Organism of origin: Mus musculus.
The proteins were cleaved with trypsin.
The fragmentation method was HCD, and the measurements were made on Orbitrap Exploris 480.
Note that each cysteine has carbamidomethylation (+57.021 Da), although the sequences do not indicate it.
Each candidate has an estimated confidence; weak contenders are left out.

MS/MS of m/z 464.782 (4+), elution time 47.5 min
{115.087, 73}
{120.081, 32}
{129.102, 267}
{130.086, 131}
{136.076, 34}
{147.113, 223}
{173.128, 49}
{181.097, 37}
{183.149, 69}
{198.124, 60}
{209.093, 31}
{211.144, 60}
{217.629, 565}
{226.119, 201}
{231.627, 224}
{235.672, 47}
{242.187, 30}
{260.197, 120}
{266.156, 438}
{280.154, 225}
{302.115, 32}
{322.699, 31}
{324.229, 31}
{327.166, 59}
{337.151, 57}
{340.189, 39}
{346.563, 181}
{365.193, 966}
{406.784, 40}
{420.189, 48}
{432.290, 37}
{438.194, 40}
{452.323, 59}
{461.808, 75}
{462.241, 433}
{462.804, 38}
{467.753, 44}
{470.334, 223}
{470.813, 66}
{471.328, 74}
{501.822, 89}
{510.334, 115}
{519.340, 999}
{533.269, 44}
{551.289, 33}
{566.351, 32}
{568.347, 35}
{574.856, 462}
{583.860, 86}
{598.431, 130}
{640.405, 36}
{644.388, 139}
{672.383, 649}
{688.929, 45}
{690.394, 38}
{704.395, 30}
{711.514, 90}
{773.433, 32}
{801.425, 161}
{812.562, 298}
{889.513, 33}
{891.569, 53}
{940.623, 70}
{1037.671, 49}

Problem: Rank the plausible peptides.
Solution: EPRPPLEPQTIKPILK
Estimated confidence: 99%

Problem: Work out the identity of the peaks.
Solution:
147.11	y(1)
260.20	y(2)
470.33	y(4)
235.67	y(4)^2
598.43	y(5)
711.51	y(6)
812.56	y(7)
406.78	y(7)^2
940.62	y(8)
470.81	y(8)^2
1037.67	y(9)
519.34	y(9)^2
346.56	y(9)^3
583.86	y(10)^2
640.41	y(11)^2
688.93	y(12)^2
690.39	b(6)
129.10	y(1)-H2O
130.09	y(1)-NH3
242.19	y(2)-H2O
452.32	y(4)-H2O
461.81	y(8)-H2O^2
510.33	y(9)-H2O^2
574.86	y(10)-H2O^2
209.09	b(2)-H2O
365.19	b(3)-H2O
462.24	b(4)-H2O
231.63	b(4)-H2O^2
280.15	b(5)-H2O^2
672.38	b(6)-H2O
801.43	b(7)-H2O
183.15	int(PL-CO)
198.12	int(PQ-CO)
211.14	int(PL)
226.12	int(PQ)
324.23	int(PIL)
327.17	int(PQT)
340.19	int(PLE)
568.35	int(PQTIK)

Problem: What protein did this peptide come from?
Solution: Stalled ribosome sensor GCN1 (Gcn1, E9PVA8), residues 2580 to 2595.

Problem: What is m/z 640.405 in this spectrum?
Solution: The peak at m/z 640.405 is y(11)^2: the last 11 residues (LEPQTIKPILK), charge 2+.

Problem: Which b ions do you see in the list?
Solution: b6.